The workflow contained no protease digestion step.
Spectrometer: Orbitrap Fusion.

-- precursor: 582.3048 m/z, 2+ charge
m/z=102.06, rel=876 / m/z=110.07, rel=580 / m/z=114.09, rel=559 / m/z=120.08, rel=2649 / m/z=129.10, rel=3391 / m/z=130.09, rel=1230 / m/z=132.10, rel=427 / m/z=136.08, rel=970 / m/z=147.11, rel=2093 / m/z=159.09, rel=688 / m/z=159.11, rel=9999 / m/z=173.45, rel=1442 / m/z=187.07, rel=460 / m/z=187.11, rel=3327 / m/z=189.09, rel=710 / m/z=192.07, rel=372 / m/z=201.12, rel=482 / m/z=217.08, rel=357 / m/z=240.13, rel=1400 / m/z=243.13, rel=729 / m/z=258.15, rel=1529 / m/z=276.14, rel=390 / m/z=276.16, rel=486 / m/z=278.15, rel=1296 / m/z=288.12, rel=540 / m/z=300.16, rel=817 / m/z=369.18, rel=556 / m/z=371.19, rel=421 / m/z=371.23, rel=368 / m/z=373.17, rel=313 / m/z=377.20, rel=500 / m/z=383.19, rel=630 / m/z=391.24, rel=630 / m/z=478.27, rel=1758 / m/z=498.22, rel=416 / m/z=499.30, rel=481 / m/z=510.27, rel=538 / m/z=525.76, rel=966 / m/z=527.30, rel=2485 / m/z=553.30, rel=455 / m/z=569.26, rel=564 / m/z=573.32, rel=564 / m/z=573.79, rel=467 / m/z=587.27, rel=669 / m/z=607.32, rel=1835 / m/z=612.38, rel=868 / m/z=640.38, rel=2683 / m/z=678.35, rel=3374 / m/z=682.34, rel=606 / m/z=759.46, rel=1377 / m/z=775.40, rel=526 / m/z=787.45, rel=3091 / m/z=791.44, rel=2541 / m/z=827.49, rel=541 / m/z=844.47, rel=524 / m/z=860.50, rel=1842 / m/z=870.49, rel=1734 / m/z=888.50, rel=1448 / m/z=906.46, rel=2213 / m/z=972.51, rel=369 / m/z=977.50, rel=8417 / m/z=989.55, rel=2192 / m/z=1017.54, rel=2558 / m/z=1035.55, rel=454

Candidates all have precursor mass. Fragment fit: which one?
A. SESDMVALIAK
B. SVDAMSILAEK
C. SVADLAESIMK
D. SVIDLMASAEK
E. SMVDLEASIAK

Answer: C (SVADLAESIMK). The b and y ion matches total 3 for A, 6 for B, 12 for C, 4 for D and 1 for E.

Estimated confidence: 99%
Assigned peaks: {"159.11": "a2", "977.50": "y9", "129.10": "y1-H2O", "678.35": "y6", "187.11": "b2", "791.44": "y7", "906.46": "y8", "147.11": "y1", "607.32": "y5", "478.27": "y4", "258.15": "b3", "240.13": "b3-H2O", "278.15": "y2", "130.09": "y1-NH3", "102.06": "imm(E)", "300.16": "internal-ADL", "189.09": "internal-ES-CO", "391.24": "y3", "288.12": "internal-AES", "201.12": "internal-SI", "573.79": "prec-NH3(2+)", "187.07": "internal-AD", "371.19": "internal-ADLA", "217.08": "internal-ES", "373.17": "b4"}